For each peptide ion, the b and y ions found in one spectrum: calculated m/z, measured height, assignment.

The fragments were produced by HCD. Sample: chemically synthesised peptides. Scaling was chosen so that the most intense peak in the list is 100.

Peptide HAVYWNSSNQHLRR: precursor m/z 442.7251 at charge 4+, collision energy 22
[
175.119; 2% y1
209.103; 9% b2
304.170; 1% y7+++
308.172; 20% b3
329.161; 19% b5++
333.181; 6% y8+++
355.214; 2% y5++
371.195; 3% y9+++
386.182; 3% b6++
412.236; 17% y6++
429.698; 4% b7++
433.222; 3% y10+++
455.752; 40% y7++
471.235; 64% b4
499.268; 100% y8++
556.289; 94% y9++
649.329; 4% y10++
657.314; 12% b5
771.357; 5% b6
]

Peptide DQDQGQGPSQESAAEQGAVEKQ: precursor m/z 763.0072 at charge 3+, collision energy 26
[
147.076; 100% y1
244.093; 37% b2
275.171; 26% y2
359.120; 16% b3
404.214; 21% y3
487.178; 21% b4
503.282; 21% y4
574.320; 16% y5
631.341; 47% y6
672.258; 53% b6
731.344; 11% y14++
759.400; 21% y7
779.871; 11% y15++
808.382; 26% y16++
872.411; 11% y17++
888.442; 32% y8
959.479; 42% y9
1030.516; 16% y10
1117.548; 21% y11
]

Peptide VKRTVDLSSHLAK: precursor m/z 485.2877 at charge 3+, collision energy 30
[
147.113; 58% y1
218.150; 40% y2
234.650; 8% y4++
278.166; 12% y5++
292.698; 15% b5++
321.682; 18% y6++
331.234; 20% y3
350.211; 66% b6++
378.224; 36% y7++
406.753; 25% b7++
435.738; 10% y8++
450.269; 13% b8++
468.293; 18% y4
493.785; 5% b9++
555.325; 48% y5
562.315; 64% b10++
584.388; 13% b5
613.846; 35% y11++
618.857; 41% b11++
642.357; 100% y6
654.375; 38% b12++
677.894; 78% y12++
699.415; 68% b6
755.441; 35% y7
812.499; 10% b7
870.468; 16% y8
986.563; 9% b9
]

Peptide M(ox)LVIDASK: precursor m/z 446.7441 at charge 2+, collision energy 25
[
147.113; 5% y1
234.145; 6% y2
261.127; 37% b2
305.182; 17% y3
316.684; 3% y6++
360.195; 31% b3
420.209; 21% y4
473.279; 2% b4
533.293; 68% y5
588.306; 2% b5
632.361; 100% y6
745.445; 16% y7
]

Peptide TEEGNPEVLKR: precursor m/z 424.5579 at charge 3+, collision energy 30
[
175.119; 21% y1
231.098; 33% b2
258.187; 2% y4++
303.214; 10% y2
371.235; 100% y6++
416.298; 34% y3
428.256; 8% y7++
456.767; 15% y8++
515.366; 44% y4
521.288; 26% y9++
531.205; 8% b5
585.809; 8% y10++
644.409; 17% y5
741.462; 81% y6
912.526; 7% y8
]

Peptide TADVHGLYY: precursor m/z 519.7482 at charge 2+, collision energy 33
[
173.092; 25% b2
182.081; 100% y1
288.119; 9% b3
291.138; 4% b6++
345.145; 26% y2
347.680; 2% b7++
387.187; 1% b4
524.246; 12% b5
581.268; 45% b6
652.309; 12% y5
694.352; 54% b7
751.377; 4% y6
857.415; 19% b8
866.404; 14% y7
937.441; 5% y8
]

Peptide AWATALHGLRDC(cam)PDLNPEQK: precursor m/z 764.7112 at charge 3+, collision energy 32
[
147.113; 19% y1
258.124; 97% b2
275.171; 32% y2
329.161; 18% b3
404.214; 5% y3
430.208; 8% b4
470.740; 3% y8++
501.267; 66% y4
614.330; 7% b6
615.310; 15% y5
676.830; 5% b12++
686.320; 7% y11++
728.394; 24% y6
742.862; 5% y12++
751.389; 7% b7
771.372; 42% y13++
782.870; 17% b14++
808.410; 5% b8
839.412; 11% b15++
839.902; 57% y14++
896.433; 66% b16++
931.963; 33% y16++
940.473; 10% y8
944.960; 9% b17++
982.486; 52% y17++
1009.481; 30% b18++
1018.005; 100% y18++
1100.504; 6% y9
1541.738; 5% y13
]